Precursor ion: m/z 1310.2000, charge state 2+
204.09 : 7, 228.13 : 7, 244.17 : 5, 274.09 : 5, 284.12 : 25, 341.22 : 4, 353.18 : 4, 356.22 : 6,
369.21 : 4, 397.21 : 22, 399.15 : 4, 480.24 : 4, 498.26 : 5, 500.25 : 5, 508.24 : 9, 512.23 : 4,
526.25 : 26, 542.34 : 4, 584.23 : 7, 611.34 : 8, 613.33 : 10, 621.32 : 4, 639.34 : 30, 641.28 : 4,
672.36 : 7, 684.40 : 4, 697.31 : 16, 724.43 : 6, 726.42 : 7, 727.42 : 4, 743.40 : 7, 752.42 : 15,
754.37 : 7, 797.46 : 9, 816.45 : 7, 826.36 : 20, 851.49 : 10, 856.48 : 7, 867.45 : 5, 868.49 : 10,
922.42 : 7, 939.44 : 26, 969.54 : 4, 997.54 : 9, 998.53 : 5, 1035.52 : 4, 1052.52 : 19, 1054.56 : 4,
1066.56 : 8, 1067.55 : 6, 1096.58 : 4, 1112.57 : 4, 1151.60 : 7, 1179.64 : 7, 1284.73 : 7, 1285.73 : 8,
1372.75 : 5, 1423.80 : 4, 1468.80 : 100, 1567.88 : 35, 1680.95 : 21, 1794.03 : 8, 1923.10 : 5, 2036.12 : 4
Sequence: NADPGELELIVPSPAFILAAES(+27.99)LPK
Estimated confidence: fairly confident, 85%
PTMs: formylation on S22 | Share of listed intensity explained: 69% | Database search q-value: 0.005 | Measured neutral mass: 2618.385 Da | Order taken from the database: N1-E6, P12-S13, P14-F16, A20-L23, P24-K25
Identified fragments:
y2 244.17
ADP internal 284.12
PSPA internal 353.18
LEL internal 356.22
PGEL internal 397.21
DPGE internal 399.15
PSPAF internal 500.25
PGELE internal 526.25
PAFIL internal 542.34
b6 584.23
PSPAFI internal 613.33
PGELEL internal 639.34
y6 672.36
b7 697.31
y7 743.40
b8 826.36
y8 856.48
b9-NH3 922.42
b9 939.44
y9 969.54
b10-NH3 1035.52
b10 1052.52
b11 1151.60
y12 1284.73
y12 isotope 1285.73
y14 1468.80
y15 1567.88
y16 1680.95
y17 1794.03
y18 1923.10

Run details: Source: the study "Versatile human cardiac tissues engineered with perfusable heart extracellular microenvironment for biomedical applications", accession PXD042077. This one is from Sus scrofa domesticus. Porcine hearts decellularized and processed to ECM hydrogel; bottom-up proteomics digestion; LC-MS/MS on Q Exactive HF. Conditions of this sample: material: decellularized heart extracellular matrix hydrogel. Proteins were subjected to digestion with trypsin. Recorded with HCD fragmentation (instrument: Q Exactive HF).